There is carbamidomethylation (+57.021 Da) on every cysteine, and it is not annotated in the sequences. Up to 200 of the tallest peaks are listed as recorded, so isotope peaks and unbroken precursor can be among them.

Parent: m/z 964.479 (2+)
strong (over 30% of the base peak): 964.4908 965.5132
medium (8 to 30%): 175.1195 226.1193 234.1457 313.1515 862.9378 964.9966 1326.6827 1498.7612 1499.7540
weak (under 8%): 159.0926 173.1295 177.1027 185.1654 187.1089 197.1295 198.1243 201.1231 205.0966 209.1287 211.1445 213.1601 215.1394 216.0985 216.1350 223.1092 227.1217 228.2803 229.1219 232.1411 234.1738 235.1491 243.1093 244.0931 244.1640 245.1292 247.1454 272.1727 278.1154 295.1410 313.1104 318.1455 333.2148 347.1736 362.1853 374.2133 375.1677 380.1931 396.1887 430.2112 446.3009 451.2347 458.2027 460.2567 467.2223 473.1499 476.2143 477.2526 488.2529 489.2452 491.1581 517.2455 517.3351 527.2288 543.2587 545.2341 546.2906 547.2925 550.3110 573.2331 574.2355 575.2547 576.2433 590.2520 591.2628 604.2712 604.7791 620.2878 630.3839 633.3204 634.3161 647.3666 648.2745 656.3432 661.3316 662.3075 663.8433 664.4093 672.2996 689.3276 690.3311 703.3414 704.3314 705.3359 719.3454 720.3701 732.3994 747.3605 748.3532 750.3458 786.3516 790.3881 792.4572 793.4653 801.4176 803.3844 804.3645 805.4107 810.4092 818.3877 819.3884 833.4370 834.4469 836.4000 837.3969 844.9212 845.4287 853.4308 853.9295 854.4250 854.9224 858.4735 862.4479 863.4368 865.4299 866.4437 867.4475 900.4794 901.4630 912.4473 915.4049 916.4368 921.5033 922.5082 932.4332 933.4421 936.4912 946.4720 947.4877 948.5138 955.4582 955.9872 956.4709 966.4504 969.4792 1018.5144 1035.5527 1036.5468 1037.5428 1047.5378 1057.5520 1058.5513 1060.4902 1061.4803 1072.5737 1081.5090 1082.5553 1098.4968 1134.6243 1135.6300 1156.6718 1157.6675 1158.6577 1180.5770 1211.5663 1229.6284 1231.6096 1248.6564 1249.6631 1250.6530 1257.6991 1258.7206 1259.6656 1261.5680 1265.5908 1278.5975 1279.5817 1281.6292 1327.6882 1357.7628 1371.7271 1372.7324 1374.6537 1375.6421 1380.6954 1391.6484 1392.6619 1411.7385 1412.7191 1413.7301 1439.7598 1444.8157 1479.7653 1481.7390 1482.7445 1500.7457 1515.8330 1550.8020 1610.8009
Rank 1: GFPQSYNVNEQFALVSK, 99%
Molecular formula: C88H130N22O27 | Calculated mass: 1926.9476 Da | Explained intensity: 39% | Backbone bonds with an ion: 13 of 16 | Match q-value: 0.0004
Interpreted peaks: a(2) at 177.1027 | b(2) at 205.0966 | y(2)-H2O at 216.1350 | y(2) at 234.1457 | y(2) M+1 at 235.1491 | internal-PQS-H2O at 295.1410 | internal-PQS at 313.1515 | y(3) at 333.2148 | internal-QFA at 347.1736 | b(4) at 430.2112 | y(4) at 446.3009 | internal-QFAL at 460.2567 | internal-PQSY at 476.2143 | a(5) at 489.2452 | b(5) at 517.2455 | y(5) at 517.3351 | b(6)-H2O at 662.3075 | y(6) at 664.4093 | internal-PQSYNV at 689.3276 | internal-PQSYNV M+1 at 690.3311 | y(7) at 792.4572 | y(7) M+1 at 793.4653 | y(14)-NH3++ at 805.4107 | y(15)-H2O++ at 853.4308 | y(15)-NH3++ at 853.9295 | y(15)-NH3++ M+1 at 854.4250 | y(15)-NH3++ M+2 at 854.9224 | y(15)++ at 862.4479 | y(8) at 921.5033 | y(8) M+1 at 922.5082 | p-H2O++ at 955.4582 | p-NH3++ at 955.9872 | p++ at 964.4908 | p++ M+1 at 964.9966 | y(9)-NH3 at 1018.5144 | y(9) at 1035.5527 | y(10) at 1134.6243 | y(10) M+1 at 1135.6300 | y(11)-NH3 at 1231.6096 | y(11) at 1248.6564 | y(11) M+1 at 1249.6631 | y(12) at 1411.7385 | y(13)-NH3 at 1481.7390 | y(13)-NH3 M+1 at 1482.7445 | y(13) at 1498.7612 | y(13) M+1 at 1499.7540 | y(13) M+2 at 1500.7457

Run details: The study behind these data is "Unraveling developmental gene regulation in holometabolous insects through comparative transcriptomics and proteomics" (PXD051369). Organism: Bombyx mori. The sample: material: whole animal; time: pupa, day 3 post-pupation; stage: pupa. Protease: trypsin. MS2 spectra: HCD, acquired on Orbitrap Exploris 480.